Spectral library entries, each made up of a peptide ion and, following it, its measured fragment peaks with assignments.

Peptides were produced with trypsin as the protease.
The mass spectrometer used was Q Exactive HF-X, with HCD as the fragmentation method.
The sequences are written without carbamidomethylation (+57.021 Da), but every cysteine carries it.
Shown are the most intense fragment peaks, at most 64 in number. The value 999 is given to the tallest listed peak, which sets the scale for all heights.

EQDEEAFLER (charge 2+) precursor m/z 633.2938
102.06/265 = a1;
110.07/107;
120.08/108 = imm(F);
129.07/567;
129.10/108;
136.08/187;
145.10/93;
147.08/192;
147.11/68;
173.09/228;
175.12/437 = y1;
187.15/71;
195.08/88;
199.07/75;
212.11/193;
217.09/99 = DE-CO internal;
223.07/117;
228.14/73;
240.10/755 = b2-H2O;
241.08/149 = b2-NH3;
245.08/485 = DE internal;
258.11/163 = b2;
259.09/97 = EE internal;
272.16/104;
276.17/64;
287.15/97;
288.09/101;
300.94/81;
304.16/361 = y2;
338.10/192;
355.13/542 = b3-H2O;
356.11/169 = b3-NH3;
374.12/193 = DEE internal;
402.18/81;
417.25/586 = y3;
419.21/118;
449.14/75;
462.24/146;
467.15/70;
484.17/136 = b4-H2O;
511.77/92;
525.77/63;
526.28/100;
532.29/124;
559.77/91 = y9-H2O(2+);
561.32/101;
564.32/711 = y4;
575.32/163;
589.32/938;
605.35/930;
613.22/87 = b5-H2O;
615.33/821;
635.36/999 = y5;
688.41/142;
746.39/91 = y6-H2O;
764.40/640 = y6;
816.47/78;
875.43/112 = y7-H2O;
893.45/333 = y7;
895.41/115;
990.46/63 = y8-H2O;
994.47/92;
1008.48/926 = y8;
1022.54/76
Certainty: 99%

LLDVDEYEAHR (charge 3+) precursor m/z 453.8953
102.06/113 = imm(E);
110.07/84 = imm(H);
112.09/51 = imm(R-NH3);
115.09/47;
120.08/230;
129.10/108;
136.08/250 = imm(Y);
141.07/187;
147.11/87;
158.09/78 = y1-NH3;
159.08/168;
159.11/154;
175.12/999 = y1;
177.13/213;
187.07/267;
187.11/648;
199.18/511 = a2;
200.11/53;
201.13/69;
210.03/77;
215.11/208;
217.08/85;
227.18/114 = b2;
229.12/106;
245.08/173;
249.16/140;
251.17/179;
272.18/64;
273.19/65;
277.16/55;
278.16/95;
279.16/99;
288.21/64;
306.12/73;
312.18/80 = y2;
316.12/49;
330.13/95 = DVD internal;
342.21/50 = b3;
345.23/263;
365.22/60;
383.22/195 = y3;
393.69/46 = y6-H2O(2+);
410.21/64;
418.24/196;
426.33/311;
431.25/54;
436.25/317;
460.20/110 = y7(2+);
488.33/97;
492.30/379;
509.74/67 = y8(2+);
512.27/210 = y4;
522.78/51;
567.25/118 = y9(2+);
593.35/393;
601.41/57;
633.39/55;
675.33/234 = y5;
704.38/89;
721.40/93;
722.39/348;
804.37/140 = y6;
837.42/120;
919.40/436 = y7
Certainty: 99%

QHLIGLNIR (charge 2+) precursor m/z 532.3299
101.07/37 = a1;
102.06/28;
104.05/40;
110.07/210 = imm(H);
120.08/299;
129.10/110;
130.09/35;
136.08/69;
143.12/39;
147.11/74;
157.10/86;
173.13/31;
175.12/190 = y1;
183.12/33;
187.15/40;
201.13/46;
205.10/66;
215.14/42;
220.12/296;
221.11/275;
223.16/52 = HL-CO internal;
225.10/28;
228.14/35 = LN internal;
229.12/34;
233.10/30;
233.17/38;
235.11/32;
244.17/32;
248.12/450 = b2-H2O;
249.10/999 = b2-NH3;
251.15/85 = HL internal;
255.15/74;
266.13/177 = b2;
272.18/52;
276.17/72;
334.19/73;
361.20/138 = b3-H2O;
362.19/517 = b3-NH3;
379.21/139 = b3;
385.23/39 = y3-NH3;
402.25/65 = y3;
447.28/75;
468.30/130 = y8(2+);
474.28/31 = b4-H2O;
475.27/49 = b4-NH3;
496.16/48;
506.26/49;
514.32/38;
514.81/60;
515.33/77 = y4;
523.33/575 = prec-H2O(2+);
572.36/819 = y5;
589.79/35;
635.31/28;
685.44/814 = y6;
732.35/44;
740.85/30;
759.45/45;
798.38/43;
798.53/856 = y7;
830.49/63;
927.42/70;
1040.50/31;
1041.50/43
Certainty: 99%

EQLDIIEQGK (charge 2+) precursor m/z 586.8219
101.07/261 = imm(Q);
102.06/245 = a1;
129.07/511;
129.10/392 = y1-H2O;
136.08/135;
147.08/169;
147.11/141 = y1;
175.12/246;
185.17/233;
196.15/321;
197.13/260;
199.11/136;
201.09/144;
201.13/390;
204.14/213 = y2;
212.11/220;
213.16/146;
214.16/415;
215.14/127;
224.14/156;
227.11/294;
229.12/310;
240.10/999 = b2-H2O;
241.08/129 = b2-NH3;
242.15/178;
243.14/184;
246.16/134;
258.11/448 = b2;
315.17/141 = y3-NH3;
325.19/116;
332.20/300 = y3;
342.21/229 = LDI internal;
353.19/218 = b3-H2O;
355.17/166;
359.24/155;
366.19/172;
399.23/297;
441.75/118;
443.23/207 = y4-H2O;
458.32/333;
461.24/440 = y4;
468.22/413 = b4-H2O;
532.29/132;
573.34/438;
574.33/756 = y5;
577.78/275;
589.32/174;
605.35/123;
615.33/207;
633.34/796;
644.38/599;
661.37/763;
687.41/365 = y6;
731.36/679;
772.44/346;
802.44/634 = y7;
831.47/303;
859.44/410;
860.42/258;
883.48/144;
900.50/134;
915.53/548 = y8;
931.44/505;
987.50/134
Certainty: 99%

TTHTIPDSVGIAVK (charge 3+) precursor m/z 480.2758
110.07/135 = imm(H);
120.08/100;
129.10/261 = y1-H2O;
130.09/159 = y1-NH3;
136.08/108;
143.12/138 = GI-CO internal;
147.11/336 = y1;
159.11/136 = y3(2+);
171.12/120 = GI internal;
185.09/57 = b2-H2O;
187.11/50 = SV internal;
187.15/67;
199.18/93;
203.07/44 = DS internal;
204.14/45;
213.09/334 = PD internal;
221.11/49 = TH-H2O internal;
227.18/46;
239.12/83 = TH internal;
242.15/352 = GIA internal;
246.18/181 = y2;
254.12/45;
263.66/97;
282.11/70 = PDS-H2O internal;
294.18/90;
300.12/75 = PDS internal;
313.23/76;
317.22/258 = y3;
322.16/40 = b3-H2O;
340.17/97 = b3;
341.22/104 = VGIA internal;
352.20/54 = HTI internal;
353.19/92;
361.66/41;
370.67/44;
372.71/71;
381.22/61;
397.19/50;
418.21/45 = b8-H2O(2+);
423.20/289 = b4-H2O;
430.31/69 = y4;
434.26/65 = y9-H2O(2+);
441.21/292 = b4;
443.26/156 = y9(2+);
453.74/41;
462.28/39;
471.28/40;
484.29/46;
487.33/999 = y5;
508.30/41;
510.27/55;
518.28/42;
526.31/61 = a5;
536.29/422 = b5-H2O;
554.30/345 = b5;
586.40/133 = y6;
645.37/59;
673.44/205 = y7;
733.38/66;
766.38/58 = b7;
788.46/115 = y8;
835.41/125 = b8-H2O;
853.41/96 = b8;
885.52/44 = y9
Certainty: 99%